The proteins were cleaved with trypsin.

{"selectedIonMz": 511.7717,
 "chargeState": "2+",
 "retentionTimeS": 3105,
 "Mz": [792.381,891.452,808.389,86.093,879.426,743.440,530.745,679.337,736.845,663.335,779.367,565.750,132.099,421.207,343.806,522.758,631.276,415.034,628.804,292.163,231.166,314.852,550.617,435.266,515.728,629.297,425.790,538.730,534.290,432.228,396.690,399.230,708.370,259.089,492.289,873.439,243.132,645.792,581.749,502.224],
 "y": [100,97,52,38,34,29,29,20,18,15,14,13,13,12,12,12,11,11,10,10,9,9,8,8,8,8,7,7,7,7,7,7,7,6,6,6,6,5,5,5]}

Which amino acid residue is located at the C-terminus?
Leucine or isoleucine [L/I].

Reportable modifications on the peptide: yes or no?
No modifications to list.

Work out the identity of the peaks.
y1 132.099
y2 231.166
internal EI 243.132
internal EE 259.089
b2 292.163
b6^2+ 396.690
b3 421.207
b4 534.290
b5 663.335
b6 792.381
b7-H2O 873.439
b7 891.452

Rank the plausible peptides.
YKEIEEVI 0.99

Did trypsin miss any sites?
1, located after K2.

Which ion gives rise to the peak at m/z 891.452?
The signal at m/z 891.452 is annotated b7: the first 7 residues (YKEIEEV), charge 1+.

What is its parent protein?
Prefoldin subunit beta (pfdB, A0A1N5UQ58), residues 102 to 109.